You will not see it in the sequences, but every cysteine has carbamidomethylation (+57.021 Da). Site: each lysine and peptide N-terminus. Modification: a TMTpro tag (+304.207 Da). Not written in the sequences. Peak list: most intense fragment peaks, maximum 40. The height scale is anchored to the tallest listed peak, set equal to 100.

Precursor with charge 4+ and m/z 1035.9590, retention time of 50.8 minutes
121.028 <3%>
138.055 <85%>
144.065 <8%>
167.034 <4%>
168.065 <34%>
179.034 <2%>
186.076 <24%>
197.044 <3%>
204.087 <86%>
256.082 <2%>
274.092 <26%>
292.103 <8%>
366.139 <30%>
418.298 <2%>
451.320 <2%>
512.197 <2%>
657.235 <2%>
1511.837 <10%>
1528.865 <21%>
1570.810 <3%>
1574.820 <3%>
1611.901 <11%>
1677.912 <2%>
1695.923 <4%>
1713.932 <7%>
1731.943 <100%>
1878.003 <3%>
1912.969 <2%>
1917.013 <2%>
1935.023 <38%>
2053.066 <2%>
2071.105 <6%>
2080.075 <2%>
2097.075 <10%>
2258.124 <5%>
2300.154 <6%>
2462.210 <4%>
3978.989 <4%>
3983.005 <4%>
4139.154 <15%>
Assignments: Y1 (1731.94), oxonium HexNAc (204.09), oxonium HexNAc fragment (138.06), Y2 (1935.02), oxonium HexNAc-2H2O (168.07), oxonium HexHexNAc (366.14), oxonium NeuAc-H2O (274.09), oxonium HexNAc-H2O (186.08), Y0 (1528.87), Y3 (2097.08), oxonium NeuAc (292.10), oxonium HexNAc fragment (144.07), Y1+Fuc (1878.00), y1 (451.32), oxonium HexHexNAcFuc (512.20), b1 (418.30), oxonium HexHexNAcNeuAc (657.24)
Possible identities:
1) LSVECANK plus an N-glycan near 2612 Da; its composition is open, fairly high
Precursor neutral mass: 4139.807 Da

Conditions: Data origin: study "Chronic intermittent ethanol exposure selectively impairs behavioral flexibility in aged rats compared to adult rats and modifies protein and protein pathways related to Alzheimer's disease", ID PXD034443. organism=Rattus norvegicus. Sample conditions: material: hippocampus; time: aged (70 weeks old at start); tmt mix: ethanol gavage and water gavage rats; fraction: 24. Digestion was done with trypsin. Which instrument? Q Exactive HF.